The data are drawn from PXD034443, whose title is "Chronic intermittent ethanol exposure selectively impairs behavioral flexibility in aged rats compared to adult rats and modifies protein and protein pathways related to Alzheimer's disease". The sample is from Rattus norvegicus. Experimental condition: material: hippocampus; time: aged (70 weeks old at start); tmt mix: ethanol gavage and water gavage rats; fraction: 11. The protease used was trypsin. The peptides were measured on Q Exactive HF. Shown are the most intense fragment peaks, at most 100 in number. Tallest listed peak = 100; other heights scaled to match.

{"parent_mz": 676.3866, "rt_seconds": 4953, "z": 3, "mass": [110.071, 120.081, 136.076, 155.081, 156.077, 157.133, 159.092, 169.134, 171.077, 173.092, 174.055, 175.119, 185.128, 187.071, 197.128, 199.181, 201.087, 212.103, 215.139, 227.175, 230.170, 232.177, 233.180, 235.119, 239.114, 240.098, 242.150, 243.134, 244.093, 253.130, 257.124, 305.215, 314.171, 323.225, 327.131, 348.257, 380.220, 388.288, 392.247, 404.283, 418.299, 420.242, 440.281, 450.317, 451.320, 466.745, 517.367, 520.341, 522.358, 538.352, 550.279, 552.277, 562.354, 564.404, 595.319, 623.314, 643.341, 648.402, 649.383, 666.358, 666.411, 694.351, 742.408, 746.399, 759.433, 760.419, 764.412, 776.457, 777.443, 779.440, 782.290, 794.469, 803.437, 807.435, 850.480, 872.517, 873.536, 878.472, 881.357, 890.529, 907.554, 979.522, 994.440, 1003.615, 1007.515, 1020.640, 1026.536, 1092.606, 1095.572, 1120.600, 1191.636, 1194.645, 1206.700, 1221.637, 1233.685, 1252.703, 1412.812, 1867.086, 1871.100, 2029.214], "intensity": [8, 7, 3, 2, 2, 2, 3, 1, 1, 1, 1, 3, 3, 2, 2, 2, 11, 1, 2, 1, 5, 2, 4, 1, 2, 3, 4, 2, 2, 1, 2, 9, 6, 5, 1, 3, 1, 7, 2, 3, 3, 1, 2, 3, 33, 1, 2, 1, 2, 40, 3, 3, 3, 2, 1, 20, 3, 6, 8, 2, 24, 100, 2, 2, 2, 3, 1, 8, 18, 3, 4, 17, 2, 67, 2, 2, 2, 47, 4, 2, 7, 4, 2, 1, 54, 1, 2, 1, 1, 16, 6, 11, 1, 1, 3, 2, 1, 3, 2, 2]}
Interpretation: (+304.21)-SC(+57.02)AAIAELLQQSK(+304.21)
Conf.: secure
Modified residues: a TMTpro tag on the N-terminus, carbamidomethylation on C2 and a TMTpro tag on K13 | Chemical formula: C75[13C]14H153N19[15N]4O27S | Theoretical neutral mass: 2026.1378 Da | Explained intensity: 77% | Backbone bonds with an ion: 12 of 12 | Organism: Rattus norvegicus | Order not fixed by the main ion series: none
Annotation: 451.320 y1 +K(+304.21), 538.352 y2 +S, 666.411 y3 +Q, 794.469 y4 +Q, 907.554 y5 +L, 1020.640 y6 +L, 392.247 b1 +(+304.21)-S, 552.277 b2 +C(+57.02), 623.314 b3 +A, 694.351 b4 +A, 807.435 b5 +I, 878.472 b6 +A, 1007.515 b7 +E, 1120.600 b8 +L, 1233.685 b9 +L, 520.341 y2-H2O, 648.402 y3-H2O, 649.383 y3-NH3, 776.457 y4-H2O, 777.443 y4-NH3, 890.529 y5-NH3, 1003.615 y6-NH3, 595.319 a3, 666.358 a4, 779.440 a5, 850.480 a6, 979.522 a7, 1092.606 a8, 157.133 internal AI-CO, 173.092 internal AE-CO, 185.128 internal AI, 199.181 internal LL-CO, 201.087 internal AE, 215.139 internal EL-CO, 227.175 internal LL, 242.150 internal LQ, 243.134 internal EL, 257.124 internal QQ, 314.171 internal IAE, 305.215 intact tag
Another precursor seems to contribute: (+304.21)-ASVITQVFHVPLEER (3+), giving 175.119 y1, 562.354 b3, 643.341 y5, 742.408 y6, 1026.536 y8